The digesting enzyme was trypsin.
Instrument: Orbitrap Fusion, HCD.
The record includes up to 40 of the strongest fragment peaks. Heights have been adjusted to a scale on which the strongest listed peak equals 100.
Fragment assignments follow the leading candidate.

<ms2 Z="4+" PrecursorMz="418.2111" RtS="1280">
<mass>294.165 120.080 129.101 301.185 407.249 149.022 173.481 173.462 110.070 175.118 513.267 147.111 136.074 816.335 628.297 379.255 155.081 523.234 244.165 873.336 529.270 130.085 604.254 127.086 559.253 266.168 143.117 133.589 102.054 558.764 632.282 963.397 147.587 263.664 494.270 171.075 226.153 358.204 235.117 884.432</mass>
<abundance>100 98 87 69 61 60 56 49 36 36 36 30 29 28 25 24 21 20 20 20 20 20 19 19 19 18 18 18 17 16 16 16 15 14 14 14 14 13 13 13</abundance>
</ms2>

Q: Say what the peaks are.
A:
  110.070 imm. H
  120.080 imm. F
  127.086 internal GP-CO
  129.101 y1-H2O
  130.085 y1-NH3
  147.111 y1
  147.587 b2++
  155.081 internal GP
  226.153 y2-H2O
  244.165 y2
  266.168 a2
  294.165 b2
  301.185 y3
  379.255 a3
  407.249 b3
  513.267 y5
  523.234 y9++
  558.764 y10++
  628.297 y6
  632.282 y11++

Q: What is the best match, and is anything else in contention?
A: RHIFATC[+57.0215]RDPDGPK 0.99

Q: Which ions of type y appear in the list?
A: y1, y2, y3, y5, y6, y9, y10 and y11.

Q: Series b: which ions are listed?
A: b2 and b3.